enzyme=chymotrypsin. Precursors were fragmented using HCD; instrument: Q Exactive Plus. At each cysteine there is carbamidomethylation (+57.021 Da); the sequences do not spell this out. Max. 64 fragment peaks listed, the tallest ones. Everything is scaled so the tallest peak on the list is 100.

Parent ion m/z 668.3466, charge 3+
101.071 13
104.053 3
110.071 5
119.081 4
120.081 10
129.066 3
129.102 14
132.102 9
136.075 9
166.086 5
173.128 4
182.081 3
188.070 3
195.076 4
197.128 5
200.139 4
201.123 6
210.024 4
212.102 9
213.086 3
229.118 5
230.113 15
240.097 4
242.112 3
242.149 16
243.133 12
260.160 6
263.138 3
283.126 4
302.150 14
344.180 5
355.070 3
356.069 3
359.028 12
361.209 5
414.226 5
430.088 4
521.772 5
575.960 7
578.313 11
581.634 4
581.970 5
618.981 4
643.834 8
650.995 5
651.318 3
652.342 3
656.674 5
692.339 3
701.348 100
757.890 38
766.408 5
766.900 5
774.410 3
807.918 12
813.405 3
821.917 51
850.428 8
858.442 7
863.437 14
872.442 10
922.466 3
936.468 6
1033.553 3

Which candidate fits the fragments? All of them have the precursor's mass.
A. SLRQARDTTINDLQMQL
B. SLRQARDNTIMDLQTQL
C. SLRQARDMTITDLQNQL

B

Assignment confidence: 0.99
Peaks accounted for:
  701.35 b12 2+
  821.92 b14 2+
  757.89 b13 2+
  242.15 y2-H2O
  230.11 int(QT)
  863.44 b15-H2O 2+
  101.07 imm. Q
  243.13 y2-NH3
  578.31 b10 2+
  872.44 b15 2+
  212.10 int(QT-H2O)
  132.10 y1
  643.83 b11 2+
  260.16 y2
  936.47 b16 2+
  201.12 b2
  344.18 y3-NH3
  361.21 y3
  414.23 b7 2+
  229.12 int(DL)
  521.77 b9 2+
  173.13 a2
  692.34 b12-H2O 2+
  104.05 imm. M
  813.41 b14-NH3 2+